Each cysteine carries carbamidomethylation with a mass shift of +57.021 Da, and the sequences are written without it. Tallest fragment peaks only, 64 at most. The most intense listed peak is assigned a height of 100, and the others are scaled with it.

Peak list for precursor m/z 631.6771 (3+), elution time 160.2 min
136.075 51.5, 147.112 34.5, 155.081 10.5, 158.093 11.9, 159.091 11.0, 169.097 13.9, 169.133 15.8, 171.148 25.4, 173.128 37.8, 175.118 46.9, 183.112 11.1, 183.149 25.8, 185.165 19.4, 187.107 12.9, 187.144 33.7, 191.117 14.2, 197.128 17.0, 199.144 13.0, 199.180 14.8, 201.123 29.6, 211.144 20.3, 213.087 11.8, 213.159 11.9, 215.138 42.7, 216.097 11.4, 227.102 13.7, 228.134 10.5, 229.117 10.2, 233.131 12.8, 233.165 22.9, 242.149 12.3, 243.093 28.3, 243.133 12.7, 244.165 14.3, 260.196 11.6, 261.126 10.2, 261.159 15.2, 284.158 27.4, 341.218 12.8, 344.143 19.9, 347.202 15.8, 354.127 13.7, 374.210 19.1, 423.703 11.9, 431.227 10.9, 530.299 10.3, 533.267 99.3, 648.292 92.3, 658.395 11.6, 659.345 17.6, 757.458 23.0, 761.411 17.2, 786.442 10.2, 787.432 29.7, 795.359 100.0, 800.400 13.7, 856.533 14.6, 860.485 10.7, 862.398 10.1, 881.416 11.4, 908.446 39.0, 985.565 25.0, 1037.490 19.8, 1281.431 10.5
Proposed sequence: VVKPIYGVELFDGETAR
Conf.: 0.99
Monoisotopic mass: 1892.0044 Da
Error: +2.7 ppm
Share of listed intensity explained: 55%
Cleavages seen: 9 of 16
From protein: Titin isoform X1 (ttn.1, A0AC58GHJ4)
Residues: 6028-6044
Precursor neutral mass: 1892.009 Da
Annotation: 136.075: imm(Y), 158.093: y1-NH3, 171.148: a2, 175.118: y1, 183.149: internal-PI-CO, 199.144: b2, 201.123: internal-VE-CO, 211.144: internal-PI, 215.138: internal-EL-CO, 229.117: internal-VE, 233.165: internal-LF-CO, 243.133: internal-EL, 261.159: internal-LF, 347.202: y3, 431.227: internal-PIYG, 530.299: internal-PIYGV, 533.267: y5, 648.292: y6, 757.458: b7, 795.359: y7, 856.533: b8, 908.446: y8, 985.565: b9, 1037.490: y9

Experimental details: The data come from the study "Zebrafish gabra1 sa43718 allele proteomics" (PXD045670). Biological source: Danio rerio. TCA precipitation, PreOmics iST tryptic digestion, C18 nanoLC (180 min gradient), Q Exactive Plus DDA top10 positive mode, label-free spectral counts. Protease used: trypsin.